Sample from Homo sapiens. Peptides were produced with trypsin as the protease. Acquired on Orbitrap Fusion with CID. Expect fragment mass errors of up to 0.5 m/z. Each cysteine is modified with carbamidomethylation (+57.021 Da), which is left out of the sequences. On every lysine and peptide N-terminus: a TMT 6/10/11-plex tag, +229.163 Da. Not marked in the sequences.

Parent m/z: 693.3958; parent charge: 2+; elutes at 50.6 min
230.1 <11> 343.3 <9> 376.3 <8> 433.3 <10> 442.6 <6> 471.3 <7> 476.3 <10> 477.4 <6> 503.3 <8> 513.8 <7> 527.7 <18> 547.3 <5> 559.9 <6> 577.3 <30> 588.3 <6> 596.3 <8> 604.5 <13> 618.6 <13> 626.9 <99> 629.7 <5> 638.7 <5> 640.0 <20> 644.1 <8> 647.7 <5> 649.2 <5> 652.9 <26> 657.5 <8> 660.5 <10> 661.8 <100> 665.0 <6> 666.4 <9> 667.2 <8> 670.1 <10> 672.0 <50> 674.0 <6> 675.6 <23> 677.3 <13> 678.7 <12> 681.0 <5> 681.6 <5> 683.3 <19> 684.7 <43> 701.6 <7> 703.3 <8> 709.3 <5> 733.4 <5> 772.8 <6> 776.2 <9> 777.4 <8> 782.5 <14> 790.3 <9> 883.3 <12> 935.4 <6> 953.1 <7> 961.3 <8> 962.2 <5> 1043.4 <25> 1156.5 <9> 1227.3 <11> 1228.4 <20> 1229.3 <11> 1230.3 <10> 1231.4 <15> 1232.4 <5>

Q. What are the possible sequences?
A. LCTVSYGK
Probability correct: 0.99

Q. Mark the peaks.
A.
376.3  y1
433.3  y2
596.3  y3
683.3  y4
782.5  y5
883.3  y6
1043.4  y7
343.3  b1
503.3  b2
604.5  b3
703.3  b4
790.3  b5
666.4  y4-NH3
935.4  b6-H2O
684.7  prec-H2O 2+

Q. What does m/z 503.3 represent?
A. m/z 503.3 is b2: the first 2 residues (LC), charge 1+.

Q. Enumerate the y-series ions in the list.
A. y1, y2, y3, y4, y5, y6 and y7.